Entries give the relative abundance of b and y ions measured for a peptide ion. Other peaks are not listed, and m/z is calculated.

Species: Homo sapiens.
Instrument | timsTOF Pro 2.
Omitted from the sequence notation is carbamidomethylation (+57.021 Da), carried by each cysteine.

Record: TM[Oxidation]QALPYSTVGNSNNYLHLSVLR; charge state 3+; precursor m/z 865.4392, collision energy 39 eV
249.090 47 b2
377.149 31 b3
448.186 57 b4
474.303 25 y4
561.270 38 b5
587.388 18 y5
614.844 31 y10(2+)
658.323 13 b6
658.359 25 y11(2+)
724.446 31 y6
743.892 24 y13(2+)
793.426 26 y14(2+)
821.386 32 b7
908.418 25 b8
968.997 41 y17(2+)
1000.594 23 y8
1017.524 100 y18(2+)
1061.007 28 b19(2+)
1074.066 40 y19(2+)
1109.584 52 y20(2+)
1173.614 31 y21(2+)
1228.680 21 y10
1315.712 14 y11

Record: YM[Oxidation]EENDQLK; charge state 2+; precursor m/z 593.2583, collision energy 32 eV
260.197 95 y2
388.255 67 y3
440.149 70 b3
503.282 43 y4
617.325 45 y5
683.234 75 b5
746.368 73 y6
798.261 100 b6
875.411 68 y7
1022.446 61 y8

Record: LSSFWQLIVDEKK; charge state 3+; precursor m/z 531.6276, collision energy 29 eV
435.224 51 b4
519.277 4 y4
579.830 37 y9(2+)
618.346 89 y5
621.303 47 b5
653.364 73 y10(2+)
696.880 75 y11(2+)
731.430 39 y6
740.396 97 y12(2+)
749.362 36 b6
844.514 100 y7
972.572 18 y8
1158.652 35 y9

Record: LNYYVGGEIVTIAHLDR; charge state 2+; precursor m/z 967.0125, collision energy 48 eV
228.134 57 b2
391.198 78 b3
403.230 74 y3
540.289 84 y4
554.261 76 b4
611.326 94 y5
653.329 76 b5
710.351 100 b6
724.410 72 y6
825.458 82 y7
924.526 50 y8
1037.610 24 y9
1223.674 78 y11
1280.696 90 y12
1379.764 53 y13
1542.828 55 y14

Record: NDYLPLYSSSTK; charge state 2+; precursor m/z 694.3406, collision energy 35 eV
393.140 59 b3
672.320 51 y6
785.404 21 y7
879.425 26 b7
882.457 84 y8
966.457 43 b8
995.541 100 y9
1158.604 63 y10

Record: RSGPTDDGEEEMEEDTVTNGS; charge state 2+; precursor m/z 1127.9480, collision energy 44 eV
378.162 100 y4
477.230 32 y5
614.289 56 b6
693.305 65 y7
729.316 29 b7
822.348 6 y8
951.390 33 y9
1044.423 30 b10
1082.431 26 y10
1173.465 28 b11
1562.591 92 b14

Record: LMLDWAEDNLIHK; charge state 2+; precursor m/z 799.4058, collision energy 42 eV
245.132 98 b2
284.172 77 y2
358.216 76 b3
473.243 100 b4
510.340 53 y4
624.383 64 y5
659.322 41 b5
730.359 40 b6
739.410 71 y6
859.402 55 b7
868.452 65 y7
939.489 69 y8
974.429 63 b8
1088.472 77 b9
1125.569 59 y9
1201.556 93 b10
1240.596 41 y10
1314.640 37 b11
1353.680 77 y11
1451.699 35 b12
1484.720 63 y12

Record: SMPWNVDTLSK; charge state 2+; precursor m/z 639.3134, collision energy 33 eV
448.277 68 y4
563.304 33 y5
662.372 56 y6
776.415 100 y7
962.494 58 y8
1044.482 25 b9
1059.547 92 y9
1131.514 19 b10

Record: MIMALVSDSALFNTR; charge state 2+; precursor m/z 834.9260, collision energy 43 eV
245.132 49 b2
276.167 41 y2
376.172 49 b3
447.209 90 b4
537.278 56 y4
560.294 39 b5
650.362 36 y5
659.362 79 b6
721.399 52 y6
746.394 16 b7
808.431 45 y7
861.421 28 b8
923.458 33 y8
1010.490 57 y9
1109.559 100 y10
1222.643 30 y11
1293.680 59 y12
1424.720 52 y13
1494.733 26 b14

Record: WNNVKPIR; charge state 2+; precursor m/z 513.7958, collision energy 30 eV
288.203 47 y2
301.130 59 b2
385.256 58 y3
415.172 59 b3
513.351 100 y4
514.241 67 b4
612.419 83 y5
726.462 80 y6
840.505 25 y7
852.473 35 b7

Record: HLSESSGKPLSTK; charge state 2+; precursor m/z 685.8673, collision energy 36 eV
338.182 33 b3
467.225 43 b4
545.329 100 y5
826.405 35 b8
904.510 12 y9
1033.552 27 y10
1036.542 32 b10
1120.584 62 y11
1123.574 25 b11
1233.668 6 y12

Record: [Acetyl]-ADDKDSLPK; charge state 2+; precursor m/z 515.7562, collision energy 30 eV
229.082 20 b2
244.166 22 y2
444.282 30 y4
559.309 37 y5
587.231 44 b5
674.263 100 b6
687.404 12 y6
787.347 36 b7
802.430 29 y7
917.457 21 y8